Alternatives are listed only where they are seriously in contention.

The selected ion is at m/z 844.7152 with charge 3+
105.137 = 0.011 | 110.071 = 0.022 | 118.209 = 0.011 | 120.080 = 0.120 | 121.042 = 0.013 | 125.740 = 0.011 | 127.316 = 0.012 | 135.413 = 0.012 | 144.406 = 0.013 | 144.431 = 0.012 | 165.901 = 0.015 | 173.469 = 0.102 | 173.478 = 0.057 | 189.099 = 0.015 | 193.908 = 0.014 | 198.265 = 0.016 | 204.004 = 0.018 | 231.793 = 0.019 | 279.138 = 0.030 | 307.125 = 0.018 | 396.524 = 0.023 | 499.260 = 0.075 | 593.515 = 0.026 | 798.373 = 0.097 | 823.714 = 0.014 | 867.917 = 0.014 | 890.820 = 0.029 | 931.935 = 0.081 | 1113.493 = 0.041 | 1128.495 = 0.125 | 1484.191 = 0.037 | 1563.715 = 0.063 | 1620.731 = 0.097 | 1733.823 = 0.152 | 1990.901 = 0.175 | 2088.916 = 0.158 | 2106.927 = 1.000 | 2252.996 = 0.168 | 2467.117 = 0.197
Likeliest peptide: DRNLPSDSQDLGQHGLEEDFM[Oxidation]L
How sure: strong, 90%
Modifications: oxidation on M21 | Elemental formula: C105H162N30O41S | Calculated monoisotopic mass: 2531.1234 Da | Mass error: +0.1 ppm | Explained intensity: 65% | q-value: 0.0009 | Organism: Homo sapiens | Residues whose order the peaks leave open: D1-L4, P5-D7, S8-D10, L11-H14, E18-D19, M21-L22
Labelled peaks: 110.071 [Imm-H], 120.080 [Imm-F], 279.138 [y2], 499.260 [b4], 798.373 [b7], 931.935 [b17++], 1128.495 [b10], 1563.715 [b14], 1620.731 [b15], 1733.823 [b16], 2088.916 [b19-H2O], 2106.927 [b19]

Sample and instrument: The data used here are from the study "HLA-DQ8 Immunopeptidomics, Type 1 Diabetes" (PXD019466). Taxon: Homo sapiens. Sample details: material: B lymphoblastoid cells (EBV-transformed), HLA-DQ8 immunopurified peptides; extract: anti-HLA-DQ immunoaffinity, acid elution. The peptides went into the measurement without being digested by a protease. Measured on Orbitrap Fusion.